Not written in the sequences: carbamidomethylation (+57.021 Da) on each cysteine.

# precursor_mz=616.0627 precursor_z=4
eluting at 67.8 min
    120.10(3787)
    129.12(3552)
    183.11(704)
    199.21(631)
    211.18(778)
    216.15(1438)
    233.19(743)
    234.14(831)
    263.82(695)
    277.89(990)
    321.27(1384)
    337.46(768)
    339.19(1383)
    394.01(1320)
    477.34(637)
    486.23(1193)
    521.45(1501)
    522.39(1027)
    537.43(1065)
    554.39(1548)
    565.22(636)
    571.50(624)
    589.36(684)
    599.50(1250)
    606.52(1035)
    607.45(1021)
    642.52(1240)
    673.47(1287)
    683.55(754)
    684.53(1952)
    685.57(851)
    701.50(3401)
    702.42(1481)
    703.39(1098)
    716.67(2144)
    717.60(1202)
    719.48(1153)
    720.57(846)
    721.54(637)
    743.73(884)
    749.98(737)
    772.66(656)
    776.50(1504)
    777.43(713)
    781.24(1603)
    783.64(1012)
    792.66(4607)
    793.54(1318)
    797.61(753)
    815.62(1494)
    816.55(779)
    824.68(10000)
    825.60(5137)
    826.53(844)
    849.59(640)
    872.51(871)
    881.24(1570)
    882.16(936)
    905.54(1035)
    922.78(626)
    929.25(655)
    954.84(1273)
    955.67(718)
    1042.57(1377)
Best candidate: SKPLQFISEM[Oxidation]LEHEGPTSLSSK
Confidence: high
Lower-ranked matches: none
Modified residues: oxidation on M10 | Molecular formula: C107H173N27O37S | Precursor error: +0.4 ppm | Share of listed intensity explained: 55% | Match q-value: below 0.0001 | Organism: Toxoplasma gondii | Order not fixed by the main ion series: S1-K2, P3-Q5, L11-E12, P16-T17, S18-L19, S21-K22
Fragment assignments:
    120.10(3787) (Imm-F)
    129.12(3552) (y1-H2O)
    183.11(704) (?)
    199.21(631) (b2-NH3)
    211.18(778) (?)
    216.15(1438) (b2)
    233.19(743) (?)
    234.14(831) (y2)
    263.82(695) (?)
    277.89(990) (b5++)
    321.27(1384) (y3)
    337.46(768) (?)
    339.19(1383) (?)
    394.01(1320) (?)
    477.34(637) (?)
    486.23(1193) (?)
    521.45(1501) (y5)
    522.39(1027) (?)
    537.43(1065) (b5-NH3)
    554.39(1548) (b5)
    565.22(636) (?)
    571.50(624) (?)
    589.36(684) (b10++)
    599.50(1250) (?)
    606.52(1035) (?)
    607.45(1021) (?)
    642.52(1240) (?)
    673.47(1287) (a6 or y18-H2O+++)
    683.55(754) (b6-H2O)
    684.53(1952) (b6-NH3)
    685.57(851) (b6-NH3 iso1)
    701.50(3401) (b6)
    702.42(1481) (?)
    703.39(1098) (?)
    716.67(2144) (y13++)
    717.60(1202) (?)
    719.48(1153) (y7)
    720.57(846) (?)
    721.54(637) (?)
    743.73(884) (?)
    749.98(737) (?)
    772.66(656) (?)
    776.50(1504) (y8)
    777.43(713) (y8 iso1)
    781.24(1603) (y14++)
    783.64(1012) (?)
    792.66(4607) (?)
    793.54(1318) (?)
    797.61(753) (b7-NH3)
    815.62(1494) (y15-H2O++)
    816.55(779) (?)
    824.68(10000) (y15++)
    825.60(5137) (?)
    826.53(844) (?)
    849.59(640) (?)
    872.51(871) (?)
    881.24(1570) (y16++)
    882.16(936) (?)
    905.54(1035) (y9)
    922.78(626) (?)
    929.25(655) (?)
    954.84(1273) (y17++)
    955.67(718) (?)
    1042.57(1377) (y10)

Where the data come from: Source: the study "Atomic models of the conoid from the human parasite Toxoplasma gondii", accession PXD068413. The biological source of the sample is Toxoplasma gondii. Protease: trypsin. Instrument = Orbitrap Eclipse. Fragments were measured at unit resolution, so match them within 0.5 m/z.